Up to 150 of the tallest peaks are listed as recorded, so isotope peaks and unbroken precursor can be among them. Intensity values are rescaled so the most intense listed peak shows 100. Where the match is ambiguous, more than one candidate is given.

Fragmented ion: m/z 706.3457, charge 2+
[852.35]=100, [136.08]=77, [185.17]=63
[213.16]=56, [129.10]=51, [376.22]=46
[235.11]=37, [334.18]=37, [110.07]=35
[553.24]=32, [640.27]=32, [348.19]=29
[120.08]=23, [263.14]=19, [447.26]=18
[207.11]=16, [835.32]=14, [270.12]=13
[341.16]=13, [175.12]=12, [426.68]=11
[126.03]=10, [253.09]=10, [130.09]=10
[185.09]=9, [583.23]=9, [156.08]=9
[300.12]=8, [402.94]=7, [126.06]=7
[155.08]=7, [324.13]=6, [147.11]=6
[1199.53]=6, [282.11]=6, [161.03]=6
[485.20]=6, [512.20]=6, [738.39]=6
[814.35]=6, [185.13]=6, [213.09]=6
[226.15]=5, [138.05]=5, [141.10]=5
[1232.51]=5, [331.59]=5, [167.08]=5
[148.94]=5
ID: IVYALPDSPDANH
Probability correct: 99%
Mods: none
Protein: PurE domain-containing protein (A0A913XJA6)
Precursor neutral mass: 1410.677 Da
Cleavage: one end was not made by the enzyme
Annotated peaks: immonium H 110.07, immonium Y 136.08, y1+ 156.08, internal SP-H2O 167.08, internal SP 185.09, internal AL 185.13, a2+ 185.17, internal YA-CO 207.11, internal PD 213.09, b2+ 213.16, internal YA 235.11, y2-NH3+ 253.09, internal VY 263.14, y2+ 270.12, internal PDS-H2O 282.11, internal PDS 300.12, y3-NH3+ 324.13, internal VYA 334.18, y3+ 341.16, internal YAL 348.19, b3+ 376.22, y8++ 426.68, b4+ 447.26, internal PDSPD 512.20, y5+ 553.24, internal PDSPDA 583.23, y6+ 640.27, y8-NH3+ 835.32, y8+ 852.35, y11+ 1199.53

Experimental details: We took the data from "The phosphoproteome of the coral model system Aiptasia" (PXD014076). This one is from Exaiptasia diaphana. Recorded for this sample: material: whole anemones; extract: TiO2 phosphopeptide enrichment after high pH fractionation. The digest was prepared with trypsin. Charge deconvolution was applied to those fragments whose charge was readable.